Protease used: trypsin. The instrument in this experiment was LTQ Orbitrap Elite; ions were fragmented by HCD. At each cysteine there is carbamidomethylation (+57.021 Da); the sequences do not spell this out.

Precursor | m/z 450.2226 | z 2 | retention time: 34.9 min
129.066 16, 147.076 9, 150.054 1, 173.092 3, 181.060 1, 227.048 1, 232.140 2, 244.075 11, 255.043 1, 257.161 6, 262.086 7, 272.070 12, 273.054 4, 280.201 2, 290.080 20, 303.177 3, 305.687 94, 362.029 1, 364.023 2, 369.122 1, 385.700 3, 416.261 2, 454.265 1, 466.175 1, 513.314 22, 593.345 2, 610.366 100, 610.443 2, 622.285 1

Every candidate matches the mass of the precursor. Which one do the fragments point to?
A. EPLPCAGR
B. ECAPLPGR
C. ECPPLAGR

Best fit: C
The number of matched b and y ions is 3 for A, 5 for B and 9 for C.

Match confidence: 99%
Ion assignments: 129.066 = internal AG, 232.140 = y2, 257.161 = y5++, 262.086 = a2, 272.070 = b2-H2O, 290.080 = b2, 303.177 = y3, 305.687 = y6++, 369.122 = b3-H2O, 385.700 = y7++, 416.261 = y4, 466.175 = b4-H2O, 513.314 = y5, 593.345 = y6-NH3, 610.366 = y6